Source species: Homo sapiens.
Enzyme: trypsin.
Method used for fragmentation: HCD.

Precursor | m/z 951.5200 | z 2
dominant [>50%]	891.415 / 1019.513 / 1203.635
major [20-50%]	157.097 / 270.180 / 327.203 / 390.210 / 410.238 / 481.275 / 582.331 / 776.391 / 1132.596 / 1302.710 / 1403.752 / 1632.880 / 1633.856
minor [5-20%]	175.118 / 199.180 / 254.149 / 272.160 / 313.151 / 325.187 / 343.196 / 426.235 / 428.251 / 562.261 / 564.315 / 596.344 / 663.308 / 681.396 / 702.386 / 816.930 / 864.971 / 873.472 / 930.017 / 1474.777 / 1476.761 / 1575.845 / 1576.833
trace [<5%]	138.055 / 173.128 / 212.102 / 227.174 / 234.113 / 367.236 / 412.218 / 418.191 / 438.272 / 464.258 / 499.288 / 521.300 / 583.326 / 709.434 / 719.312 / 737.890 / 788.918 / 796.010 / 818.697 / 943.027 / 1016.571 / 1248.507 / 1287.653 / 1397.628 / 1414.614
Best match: [Carbamyl]-LIGTATVALKDLTGDQSR - 0.99
Modifications: carbamylation on the N-terminus; Elemental formula: C80H140N24O29; Calculated mass: 1901.0218 Da; Precursor error: +1.9 ppm; Bond coverage: 15 of 17; Protein: Myoferlin (MYOF, Q9NZM1); Protein's organism: Homo sapiens; Order taken from the database: G14-D15, Q16-S17
Peak labels:
  1203.64 y11
  891.42 y8
  1019.51 y9
  390.21 y3
  1132.60 y10
  776.39 y7
  327.20 b3
  1403.75 y13
  1302.71 y12
  410.24 b4-H2O
  270.18 b2
  582.33 b6-H2O
  157.10 b1
  1632.88 y16
  481.28 b5-H2O
  1474.78 y14
  272.16 internal-IGT
  816.93 y16++
  175.12 y1
  663.31 y6
  873.47 y17++
  428.25 b4
  254.15 internal-IGT-H2O
  562.26 y5
  681.40 b7-H2O
  1575.85 y15
  864.97 y17-NH3++
  702.39 y13++
  343.20 internal-IGTA
  737.89 y14++
  499.29 b5